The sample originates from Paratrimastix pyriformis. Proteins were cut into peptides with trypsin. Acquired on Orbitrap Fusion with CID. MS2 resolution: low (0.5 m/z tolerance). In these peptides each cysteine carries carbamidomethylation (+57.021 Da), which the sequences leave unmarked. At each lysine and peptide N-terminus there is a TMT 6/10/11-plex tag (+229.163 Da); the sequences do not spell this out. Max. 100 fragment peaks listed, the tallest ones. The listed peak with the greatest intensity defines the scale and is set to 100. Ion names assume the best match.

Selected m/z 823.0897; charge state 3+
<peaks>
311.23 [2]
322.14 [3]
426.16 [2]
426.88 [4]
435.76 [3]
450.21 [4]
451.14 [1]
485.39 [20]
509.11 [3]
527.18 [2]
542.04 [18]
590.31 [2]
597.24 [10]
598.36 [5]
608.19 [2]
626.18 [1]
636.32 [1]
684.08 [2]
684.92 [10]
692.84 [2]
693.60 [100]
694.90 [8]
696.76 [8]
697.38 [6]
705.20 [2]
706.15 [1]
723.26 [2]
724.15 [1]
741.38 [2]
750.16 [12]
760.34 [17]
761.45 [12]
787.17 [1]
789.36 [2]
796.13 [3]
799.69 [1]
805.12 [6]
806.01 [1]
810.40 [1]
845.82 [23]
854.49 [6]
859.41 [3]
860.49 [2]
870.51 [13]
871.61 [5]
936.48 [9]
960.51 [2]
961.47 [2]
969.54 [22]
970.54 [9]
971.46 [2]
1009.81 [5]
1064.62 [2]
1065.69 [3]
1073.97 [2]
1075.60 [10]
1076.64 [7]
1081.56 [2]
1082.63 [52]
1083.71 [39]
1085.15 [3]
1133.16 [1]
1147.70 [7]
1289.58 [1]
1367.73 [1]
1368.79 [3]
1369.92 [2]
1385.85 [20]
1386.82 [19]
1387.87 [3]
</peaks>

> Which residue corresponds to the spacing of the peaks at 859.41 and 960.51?
With a residue mass of 101.05, threonine (T) matches the gap of 101.10.

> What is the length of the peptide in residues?
A total of 19 residues.

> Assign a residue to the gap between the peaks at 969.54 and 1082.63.
The two peaks differ by 113.09; this matches leucine or isoleucine (L/I), residue mass 113.08.

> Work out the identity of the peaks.
322.14 (y2 +FR) | 450.21 (y3 +Q) | 597.24 (y4 +F) | 760.34 (y5 +Y) | 859.41 (y6 +V) | 960.51 (y7 +T) | 1075.60 (y8 +D) | 1385.85 (y11 +PNV) | 693.60 (y11^2) | 750.16 (y12^2 +I) | 870.51 (b6) | 969.54 (b7 +V) | 485.39 (b7^2) | 1082.63 (b8 +I) | 542.04 (b8^2) | 805.12 (b13^2) | 854.49 (b14^2 +V) | 1009.81 (b16^2 +YF) | 1368.79 (y11-17) | 796.13 (b13-18^2) | 451.14 (y3 iso1) | 598.36 (y4 iso1) | 860.49 (y6 iso1) | 871.61 (b6 iso1) | 970.54 (b7 iso1) | 1076.64 (y8 iso1) | 1083.71 (b8 iso1) | 1369.92 (y11-17 iso1) | 1386.82 (y11 iso1)

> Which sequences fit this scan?
* GAYDSFVIPNVDTVYFQFR | 99%

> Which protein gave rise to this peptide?
E3 ubiquitin-protein ligase HERC2 (PAPYR_6903, A0ABQ8UH86), residues 3122 to 3140.